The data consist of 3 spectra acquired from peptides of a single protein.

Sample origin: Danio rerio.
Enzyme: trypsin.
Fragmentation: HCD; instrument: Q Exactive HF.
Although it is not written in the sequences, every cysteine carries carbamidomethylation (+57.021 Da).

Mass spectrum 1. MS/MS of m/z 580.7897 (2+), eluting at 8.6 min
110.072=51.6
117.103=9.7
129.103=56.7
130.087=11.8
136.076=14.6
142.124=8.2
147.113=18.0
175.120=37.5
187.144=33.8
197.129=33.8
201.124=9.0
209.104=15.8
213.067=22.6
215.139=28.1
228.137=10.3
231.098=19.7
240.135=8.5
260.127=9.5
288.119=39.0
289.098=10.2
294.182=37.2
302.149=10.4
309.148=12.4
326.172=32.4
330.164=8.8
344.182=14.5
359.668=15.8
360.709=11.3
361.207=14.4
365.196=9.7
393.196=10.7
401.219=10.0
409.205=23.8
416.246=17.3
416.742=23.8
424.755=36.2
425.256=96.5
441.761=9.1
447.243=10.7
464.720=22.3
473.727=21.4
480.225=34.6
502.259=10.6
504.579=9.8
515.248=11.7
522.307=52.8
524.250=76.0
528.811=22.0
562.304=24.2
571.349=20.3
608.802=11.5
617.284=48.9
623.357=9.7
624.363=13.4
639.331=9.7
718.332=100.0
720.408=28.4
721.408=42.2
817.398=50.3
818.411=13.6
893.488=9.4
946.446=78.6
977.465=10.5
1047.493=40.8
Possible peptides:
* ITEVTHSSMR, probability 99%
Ion assignments:
110.07,imm(H)
175.12,y1
187.14,a2
197.13,b2-H2O
201.12,internal-VT
215.14,b2
231.10,internal-TE
309.15,y5^2+
326.17,b3-H2O
330.16,internal-TEV
344.18,b3
359.67,y6^2+
393.20,y3
409.21,y7^2+
464.72,y8-H2O^2+
473.73,y8^2+
480.23,y4
515.25,y9-H2O^2+
524.25,y9^2+
617.28,y5
718.33,y6
817.40,y7
946.45,y8
1047.49,y9

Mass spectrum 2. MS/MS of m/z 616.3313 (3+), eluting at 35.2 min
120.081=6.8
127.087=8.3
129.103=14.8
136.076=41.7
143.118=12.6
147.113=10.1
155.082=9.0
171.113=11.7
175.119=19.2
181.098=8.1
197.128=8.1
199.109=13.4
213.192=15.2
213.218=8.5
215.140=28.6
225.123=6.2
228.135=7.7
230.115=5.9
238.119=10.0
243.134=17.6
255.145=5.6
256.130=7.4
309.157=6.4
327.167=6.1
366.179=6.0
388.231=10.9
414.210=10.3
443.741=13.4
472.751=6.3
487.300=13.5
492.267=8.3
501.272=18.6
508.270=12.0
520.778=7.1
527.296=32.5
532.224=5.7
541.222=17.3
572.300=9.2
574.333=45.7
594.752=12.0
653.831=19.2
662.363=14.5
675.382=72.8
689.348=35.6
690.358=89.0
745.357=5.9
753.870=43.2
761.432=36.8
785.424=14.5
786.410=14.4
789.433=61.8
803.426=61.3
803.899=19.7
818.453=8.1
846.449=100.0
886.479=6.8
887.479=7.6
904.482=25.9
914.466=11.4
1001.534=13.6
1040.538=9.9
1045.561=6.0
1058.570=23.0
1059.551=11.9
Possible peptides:
* RQELYVGPTQTSVNVR, probability 99%
Ion assignments:
127.09,internal-GP-CO
136.08,imm(Y)
155.08,internal-GP
171.11,internal-PT-CO
175.12,y1
181.10,internal-PT-H2O
199.11,internal-PT
215.14,internal-EL-CO
225.12,internal-EL-H2O
230.12,internal-TQ
238.12,internal-GPT-H2O
243.13,internal-EL
255.15,b4-H2O^2+
256.13,internal-GPT
309.16,internal-PTQ-H2O
327.17,internal-PTQ
388.23,y3
414.21,b3
443.74,y8-H2O^2+
487.30,y4
492.27,y9-H2O^2+
501.27,y9^2+
520.78,y10-H2O^2+
527.30,b4
574.33,y5
662.36,a5
675.38,y6
690.36,b5
761.43,a6
785.42,y7-H2O
786.41,y7-NH3
789.43,b6
803.43,y7
818.45,a7
846.45,b7
886.48,y8-H2O
887.48,y8-H2O M+1
904.48,y8
1001.53,y9
1040.54,y10-H2O
1058.57,y10

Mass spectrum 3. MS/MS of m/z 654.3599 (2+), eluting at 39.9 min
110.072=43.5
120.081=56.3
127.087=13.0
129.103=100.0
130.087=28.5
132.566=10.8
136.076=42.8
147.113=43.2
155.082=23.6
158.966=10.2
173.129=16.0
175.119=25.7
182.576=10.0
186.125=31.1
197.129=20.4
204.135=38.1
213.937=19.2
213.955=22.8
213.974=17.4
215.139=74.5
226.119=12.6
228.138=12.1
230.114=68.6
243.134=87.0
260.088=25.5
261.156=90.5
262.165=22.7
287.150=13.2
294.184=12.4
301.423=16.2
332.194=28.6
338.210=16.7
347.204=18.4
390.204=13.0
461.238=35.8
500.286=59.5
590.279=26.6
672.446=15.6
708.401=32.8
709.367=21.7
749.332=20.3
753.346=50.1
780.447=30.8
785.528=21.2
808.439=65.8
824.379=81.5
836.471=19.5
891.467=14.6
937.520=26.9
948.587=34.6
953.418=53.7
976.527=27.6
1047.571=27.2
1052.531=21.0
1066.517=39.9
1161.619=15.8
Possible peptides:
* FRIEYVPAAGGK, probability 99%
Ion assignments:
120.08,imm(F)
129.10,y1-H2O
130.09,y1-NH3
136.08,imm(Y)
147.11,y1
186.13,y2-H2O
204.14,y2
261.16,y3
287.15,b2-NH3
332.19,y4
500.29,y6
709.37,b5
780.45,a6
808.44,b6
891.47,y9
976.53,b8
1047.57,b9
1161.62,b11

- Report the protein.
  Collagen alpha-1(XII) chain (col12a1b, A0A8M6YUY1).